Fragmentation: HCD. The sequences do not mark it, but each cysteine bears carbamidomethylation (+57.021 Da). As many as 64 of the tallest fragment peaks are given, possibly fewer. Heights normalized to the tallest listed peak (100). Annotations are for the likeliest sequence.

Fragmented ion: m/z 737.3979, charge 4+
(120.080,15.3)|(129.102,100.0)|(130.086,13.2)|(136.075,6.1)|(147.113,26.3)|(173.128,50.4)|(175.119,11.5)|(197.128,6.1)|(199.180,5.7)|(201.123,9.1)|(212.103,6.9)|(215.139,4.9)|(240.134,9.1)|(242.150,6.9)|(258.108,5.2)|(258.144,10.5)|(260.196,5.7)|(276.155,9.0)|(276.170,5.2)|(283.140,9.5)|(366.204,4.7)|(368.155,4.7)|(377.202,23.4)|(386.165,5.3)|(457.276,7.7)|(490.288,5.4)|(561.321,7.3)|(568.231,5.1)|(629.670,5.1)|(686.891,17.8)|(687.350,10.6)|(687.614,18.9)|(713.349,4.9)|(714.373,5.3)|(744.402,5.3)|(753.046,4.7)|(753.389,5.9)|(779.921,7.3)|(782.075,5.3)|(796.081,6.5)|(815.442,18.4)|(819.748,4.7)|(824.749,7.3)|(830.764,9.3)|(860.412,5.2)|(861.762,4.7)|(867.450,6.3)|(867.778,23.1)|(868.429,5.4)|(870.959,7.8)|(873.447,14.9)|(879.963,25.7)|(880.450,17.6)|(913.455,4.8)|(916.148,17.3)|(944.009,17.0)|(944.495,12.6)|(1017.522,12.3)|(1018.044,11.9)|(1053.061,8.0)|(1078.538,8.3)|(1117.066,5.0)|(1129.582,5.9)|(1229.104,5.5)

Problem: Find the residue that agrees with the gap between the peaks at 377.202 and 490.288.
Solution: Gap: 113.086 | Match: leucine or isoleucine (L/I) | Residue mass: 113.084

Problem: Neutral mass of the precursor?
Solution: 2945.562 Da. Working: subtract the proton mass 1.00728 from the m/z, then multiply by 4.

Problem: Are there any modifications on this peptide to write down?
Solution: Modifications to report: none.

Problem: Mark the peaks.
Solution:
147.113  y1 +K
276.155  y2 +E
377.202  y3 +T
490.288  y4 +L
561.321  y5 +A
686.891  y12 2+
744.402  y13 2+ +D
779.921  y14 2+ +A
815.442  y15 2+ +A
879.963  y16 2+ +E
944.009  y17 2+ +K
629.670  y17 3+
1053.061  y19 2+ +AF
830.764  y22 3+ +EQQ
873.447  y23 3+ +Q
916.148  y24 3+ +K
201.123  b2 +SL
457.276  b4 +KQ
714.373  b6 +EQ
1129.582  b20 2+
753.389  b20 3+
796.081  b21 3+ +Q
129.102  y1-H2O
130.086  y1-NH3
258.144  y2-H2O
870.959  y16-H2O 2+
173.128  a2
197.128  LT-H2O internal
215.139  LT internal
242.150  LQ internal
258.108  QE internal
276.170  FK internal
368.155  QEQ-H2O internal
386.165  QEQ internal
120.080  immonium F

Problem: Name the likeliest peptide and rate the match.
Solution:
- SLKQEQQAFKEAADTERLALQALTEK - very high, 99%

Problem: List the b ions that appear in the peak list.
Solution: b2, b4, b6, b20 and b21.

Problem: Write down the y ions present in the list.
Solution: y1, y2, y3, y4, y5, y12, y13, y14, y15, y16, y17, y19, y22, y23 and y24.

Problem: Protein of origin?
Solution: Cytoskeleton-associated protein 4 (CKAP4, Q07065), residues 330 to 355.